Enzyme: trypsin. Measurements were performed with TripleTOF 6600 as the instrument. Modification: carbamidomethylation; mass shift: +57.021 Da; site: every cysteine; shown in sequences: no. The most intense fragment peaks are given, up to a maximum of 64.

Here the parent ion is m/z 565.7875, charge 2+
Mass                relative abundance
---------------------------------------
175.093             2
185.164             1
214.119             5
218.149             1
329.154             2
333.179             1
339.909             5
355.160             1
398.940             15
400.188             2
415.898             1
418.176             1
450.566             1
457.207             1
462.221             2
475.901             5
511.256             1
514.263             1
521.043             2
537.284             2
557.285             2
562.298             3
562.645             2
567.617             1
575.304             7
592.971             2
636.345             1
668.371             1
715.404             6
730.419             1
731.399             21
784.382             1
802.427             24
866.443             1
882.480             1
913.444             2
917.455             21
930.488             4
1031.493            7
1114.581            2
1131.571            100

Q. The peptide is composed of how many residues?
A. 11 residues.

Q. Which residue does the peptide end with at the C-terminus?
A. K, lysine.

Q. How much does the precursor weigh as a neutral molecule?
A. Neutral mass: 1129.560 Da; formula: (m/z − 1.00728) × 2.

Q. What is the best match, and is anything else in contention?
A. VNDAGVIEDAK
Assignment confidence: 0.99
Alternatives: none in contention

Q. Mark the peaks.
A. 218.149 (y2), 333.179 (y3), 462.221 (y4), 575.304 (y5), 731.399 (y7), 802.427 (y8), 917.455 (y9), 1031.493 (y10), 214.119 (b2), 400.188 (b4), 457.207 (b5), 913.444 (b9), 557.285 (prec-NH3++)

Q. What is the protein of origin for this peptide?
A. Iron-sulfur cluster assembly scaffold protein IscU (SAMN04488487_0981, A0ABY1T7S2), residues 47 to 57.